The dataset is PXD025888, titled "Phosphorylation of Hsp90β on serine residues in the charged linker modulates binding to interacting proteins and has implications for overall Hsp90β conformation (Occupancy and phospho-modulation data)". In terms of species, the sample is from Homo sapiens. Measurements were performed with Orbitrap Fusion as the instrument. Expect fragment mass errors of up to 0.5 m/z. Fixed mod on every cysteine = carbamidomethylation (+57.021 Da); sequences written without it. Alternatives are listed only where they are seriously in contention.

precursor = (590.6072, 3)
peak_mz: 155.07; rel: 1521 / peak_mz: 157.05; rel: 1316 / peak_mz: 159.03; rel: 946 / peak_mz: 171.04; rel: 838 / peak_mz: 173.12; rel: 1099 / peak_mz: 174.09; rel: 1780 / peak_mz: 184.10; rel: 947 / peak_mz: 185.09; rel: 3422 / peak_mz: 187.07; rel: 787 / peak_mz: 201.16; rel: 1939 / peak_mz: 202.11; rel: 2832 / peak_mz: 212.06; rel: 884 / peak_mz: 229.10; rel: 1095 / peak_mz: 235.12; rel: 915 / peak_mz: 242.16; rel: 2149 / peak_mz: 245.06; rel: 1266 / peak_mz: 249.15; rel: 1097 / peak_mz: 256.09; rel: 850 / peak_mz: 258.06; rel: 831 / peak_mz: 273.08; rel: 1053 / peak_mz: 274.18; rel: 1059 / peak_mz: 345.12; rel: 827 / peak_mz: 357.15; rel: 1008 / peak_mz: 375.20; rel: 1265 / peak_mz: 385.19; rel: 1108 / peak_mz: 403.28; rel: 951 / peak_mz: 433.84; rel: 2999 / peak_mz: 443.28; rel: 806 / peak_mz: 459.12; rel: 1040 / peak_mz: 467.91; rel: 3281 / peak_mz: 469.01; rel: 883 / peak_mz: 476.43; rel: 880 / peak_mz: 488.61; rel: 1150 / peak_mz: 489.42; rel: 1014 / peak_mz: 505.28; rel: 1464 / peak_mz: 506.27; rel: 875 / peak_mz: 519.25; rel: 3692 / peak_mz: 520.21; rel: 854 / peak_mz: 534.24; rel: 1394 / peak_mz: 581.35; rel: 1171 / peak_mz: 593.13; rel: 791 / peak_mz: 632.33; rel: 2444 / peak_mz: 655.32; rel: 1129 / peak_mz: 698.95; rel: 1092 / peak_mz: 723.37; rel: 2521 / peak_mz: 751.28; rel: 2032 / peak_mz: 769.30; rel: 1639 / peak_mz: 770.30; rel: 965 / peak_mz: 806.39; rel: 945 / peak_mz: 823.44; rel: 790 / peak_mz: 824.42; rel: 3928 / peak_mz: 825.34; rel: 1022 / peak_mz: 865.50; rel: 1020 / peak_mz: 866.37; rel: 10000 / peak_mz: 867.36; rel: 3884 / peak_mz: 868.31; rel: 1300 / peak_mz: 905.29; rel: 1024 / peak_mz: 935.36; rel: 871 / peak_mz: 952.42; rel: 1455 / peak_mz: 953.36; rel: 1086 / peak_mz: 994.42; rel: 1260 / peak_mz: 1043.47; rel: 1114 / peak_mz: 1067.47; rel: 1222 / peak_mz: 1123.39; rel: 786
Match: NSATSADEQPHIGNYR(+10.01), probability 99%
PTMs: a heavy SILAC label on R16
Calculated monoisotopic mass: 1768.8004 Da
Precursor error: -0.4 ppm
Matched intensity: 46%
Source protein: Serine/threonine-protein kinase MARK2 (MARK2, Q7KZI7)
Residues: 39-54
Species: Homo sapiens
Precursor neutral mass: 1768.800 Da
Matched peaks: 174.09: a_2, 184.10: b_2-H2O, 185.09: y_1, 202.11: b_2, 245.06: a_3, 256.09: b_3-NH3, 273.08: b_3, 357.15: b_4-NH3, 385.19: y_6++, 433.84: y_7++, 519.25: y_4, 520.21: y_4 isotope, 632.33: y_5, 698.95: y_12++, 751.28: y_6-H2O, 769.30: y_6, 770.30: y_6 isotope, 866.37: y_7, 867.36: y_7 isotope, 994.42: y_8, 1123.39: y_9